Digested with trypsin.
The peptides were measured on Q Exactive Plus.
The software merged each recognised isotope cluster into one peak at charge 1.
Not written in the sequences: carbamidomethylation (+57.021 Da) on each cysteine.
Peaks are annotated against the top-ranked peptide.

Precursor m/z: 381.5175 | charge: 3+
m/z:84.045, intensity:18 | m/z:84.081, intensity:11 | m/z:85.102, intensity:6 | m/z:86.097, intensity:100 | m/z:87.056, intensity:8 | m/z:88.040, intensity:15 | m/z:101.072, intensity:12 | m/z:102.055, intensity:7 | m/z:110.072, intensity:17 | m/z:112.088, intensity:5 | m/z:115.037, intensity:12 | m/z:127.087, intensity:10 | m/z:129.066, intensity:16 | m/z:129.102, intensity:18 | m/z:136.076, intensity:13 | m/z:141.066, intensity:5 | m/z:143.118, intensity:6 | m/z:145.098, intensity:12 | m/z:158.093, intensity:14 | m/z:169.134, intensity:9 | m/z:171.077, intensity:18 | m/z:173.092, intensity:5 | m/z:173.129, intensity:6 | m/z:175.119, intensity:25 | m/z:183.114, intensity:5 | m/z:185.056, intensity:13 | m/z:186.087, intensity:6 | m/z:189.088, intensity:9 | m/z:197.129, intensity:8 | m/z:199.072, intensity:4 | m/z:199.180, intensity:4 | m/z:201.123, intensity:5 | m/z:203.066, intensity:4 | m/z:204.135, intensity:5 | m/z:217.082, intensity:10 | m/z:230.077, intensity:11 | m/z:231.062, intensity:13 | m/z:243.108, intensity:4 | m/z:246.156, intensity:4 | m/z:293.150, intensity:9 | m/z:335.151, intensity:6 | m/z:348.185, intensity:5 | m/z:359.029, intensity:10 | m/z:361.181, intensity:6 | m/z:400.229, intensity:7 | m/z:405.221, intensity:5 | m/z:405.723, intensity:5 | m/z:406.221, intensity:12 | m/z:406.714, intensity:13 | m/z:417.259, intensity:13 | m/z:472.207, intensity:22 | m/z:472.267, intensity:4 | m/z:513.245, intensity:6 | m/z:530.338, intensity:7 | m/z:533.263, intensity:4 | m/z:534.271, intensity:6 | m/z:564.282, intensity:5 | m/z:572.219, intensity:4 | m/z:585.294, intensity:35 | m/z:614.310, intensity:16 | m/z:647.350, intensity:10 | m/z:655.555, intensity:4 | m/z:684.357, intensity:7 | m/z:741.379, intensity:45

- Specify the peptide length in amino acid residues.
  10 residues.

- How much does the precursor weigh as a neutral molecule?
  Mass (neutral) 1141.531 Da, computed as (m/z − 1.00728) × 3.

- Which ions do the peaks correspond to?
  y1 = 175.119 | y2 = 335.151 | y3 = 472.207 | y4 = 585.294 | y4++ = 293.150 | y5 = 684.357 | y6 = 741.379 | y7++ = 406.714 | b2 = 217.082 | y1-NH3 = 158.093 | b2-H2O = 199.072 | a2 = 189.088 | int. AG-CO = 101.072 | int. AG = 129.066 | int. NA = 186.087 | int. DN = 230.077 | int. NAG = 243.108 | imm. L/I = 86.097 | imm. N = 87.056 | imm. D = 88.040 | imm. H = 110.072 | imm. R-NH3 = 112.088

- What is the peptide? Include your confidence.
  TDNAGVLHCR 99%